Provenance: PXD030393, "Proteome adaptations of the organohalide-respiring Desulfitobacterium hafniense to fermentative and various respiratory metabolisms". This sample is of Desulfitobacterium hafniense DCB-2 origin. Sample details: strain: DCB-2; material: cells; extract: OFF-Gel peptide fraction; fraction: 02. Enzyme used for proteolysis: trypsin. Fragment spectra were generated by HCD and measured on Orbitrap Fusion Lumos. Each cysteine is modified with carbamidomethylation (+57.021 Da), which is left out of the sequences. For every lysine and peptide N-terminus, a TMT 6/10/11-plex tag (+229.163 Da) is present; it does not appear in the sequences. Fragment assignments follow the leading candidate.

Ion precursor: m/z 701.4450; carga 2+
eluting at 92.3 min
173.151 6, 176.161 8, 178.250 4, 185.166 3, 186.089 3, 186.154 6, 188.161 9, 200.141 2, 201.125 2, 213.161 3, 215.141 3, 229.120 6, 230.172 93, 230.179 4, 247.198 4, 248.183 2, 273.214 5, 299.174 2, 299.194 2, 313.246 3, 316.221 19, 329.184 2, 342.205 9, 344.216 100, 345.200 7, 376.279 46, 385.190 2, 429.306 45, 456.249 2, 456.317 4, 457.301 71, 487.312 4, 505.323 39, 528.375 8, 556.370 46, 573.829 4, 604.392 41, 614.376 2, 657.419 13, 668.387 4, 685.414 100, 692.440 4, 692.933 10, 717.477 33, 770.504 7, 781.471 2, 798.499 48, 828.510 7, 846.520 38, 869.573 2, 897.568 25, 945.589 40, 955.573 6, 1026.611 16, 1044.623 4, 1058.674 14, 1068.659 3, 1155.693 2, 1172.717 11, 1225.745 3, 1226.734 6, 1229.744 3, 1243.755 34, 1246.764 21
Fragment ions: 185.166 [internal-IV-28], 201.125 [internal-VE-28], 213.161 [internal-IV], 229.120 [internal-VE], 230.172 [tag ion], 316.221 [a1], 342.205 [internal-IVE], 344.216 [b1], 376.279 [y1], 429.306 [a2], 457.301 [b2], 487.312 [y2-18], 505.323 [y2], 528.375 [a3], 556.370 [b3], 604.392 [y3], 657.419 [a4], 668.387 [b4-17], 685.414 [b4], 692.440 [parent-18^2+], 692.933 [parent-17^2+], 717.477 [y4], 770.504 [a5], 781.471 [b5-17], 798.499 [b5], 828.510 [y5-18], 846.520 [y5], 869.573 [a6], 897.568 [b6], 945.589 [y6], 1026.611 [b7], 1058.674 [y7]
First choice: NIVEIVEK
Match confidence: secure
Elemental formula: C58[13C]8H114N12[15N]2O18
Matched intensity: 83%
Cleavages seen: 7 of 7
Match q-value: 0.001
Source protein: Endonuclease MutS2 (mutS2, B8G0M9)
Protein's organism: Desulfitobacterium hafniense
Measured neutral mass: 1400.875 Da